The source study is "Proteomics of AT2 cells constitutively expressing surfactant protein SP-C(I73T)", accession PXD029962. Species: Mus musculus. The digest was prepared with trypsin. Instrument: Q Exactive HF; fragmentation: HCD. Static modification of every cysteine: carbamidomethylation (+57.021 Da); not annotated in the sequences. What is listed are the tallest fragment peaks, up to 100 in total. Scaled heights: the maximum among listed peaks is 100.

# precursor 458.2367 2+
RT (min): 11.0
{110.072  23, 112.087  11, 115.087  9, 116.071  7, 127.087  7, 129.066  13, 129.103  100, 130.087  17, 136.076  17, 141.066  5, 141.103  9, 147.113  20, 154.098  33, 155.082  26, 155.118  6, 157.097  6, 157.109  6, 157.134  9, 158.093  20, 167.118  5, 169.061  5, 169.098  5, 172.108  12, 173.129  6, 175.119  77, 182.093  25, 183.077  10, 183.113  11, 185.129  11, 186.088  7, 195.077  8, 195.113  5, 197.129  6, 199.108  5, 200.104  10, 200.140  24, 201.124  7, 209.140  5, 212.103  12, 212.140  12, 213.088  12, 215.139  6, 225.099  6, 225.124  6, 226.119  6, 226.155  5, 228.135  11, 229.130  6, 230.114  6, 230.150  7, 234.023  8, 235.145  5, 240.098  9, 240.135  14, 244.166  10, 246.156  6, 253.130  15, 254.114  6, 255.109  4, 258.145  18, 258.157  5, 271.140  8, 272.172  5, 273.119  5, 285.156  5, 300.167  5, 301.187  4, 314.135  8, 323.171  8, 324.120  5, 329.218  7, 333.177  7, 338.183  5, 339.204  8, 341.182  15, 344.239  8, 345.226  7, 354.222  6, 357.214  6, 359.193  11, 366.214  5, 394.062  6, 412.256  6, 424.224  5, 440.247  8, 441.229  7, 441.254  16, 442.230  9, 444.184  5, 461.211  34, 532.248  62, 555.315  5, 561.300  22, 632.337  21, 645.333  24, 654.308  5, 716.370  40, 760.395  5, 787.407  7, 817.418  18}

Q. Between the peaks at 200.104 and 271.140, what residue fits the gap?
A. Subtraction gives 71.036, which matches the residue mass of alanine (A) (71.037).

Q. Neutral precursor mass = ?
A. Taking the proton mass 1.00728 off the m/z and then multiplying by 2 gives 914.459 Da.

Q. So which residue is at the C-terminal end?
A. Arginine (R)

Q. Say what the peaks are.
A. 175.12 y1 +R; 461.21 y4 +GND; 532.25 y5 +A; 645.33 y6 +L; 323.17 y6(2+); 716.37 y7 +A; 787.41 y8 +A; 200.10 b2 +QA; 271.14 b3 +A; 157.11 y1-18; 158.09 y1-17; 273.12 y2-17; 444.18 y4-17; 182.09 b2-18; 183.08 b2-17; 253.13 b3-18; 254.11 b3-17; 366.21 b4-18; 172.11 a2; 112.09 imm(R-17)

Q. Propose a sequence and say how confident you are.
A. QAALAGNDR
Estimated probability: 0.99
Further peaks fit a co-eluting peptide: VGQASEVAR, charge 2, m/z 458.75; its peaks: 157.10 b2; 246.16 y2; 285.16 b3; 345.23 y3; 561.30 y5; 632.34 y6; 760.40 y7; 817.42 y8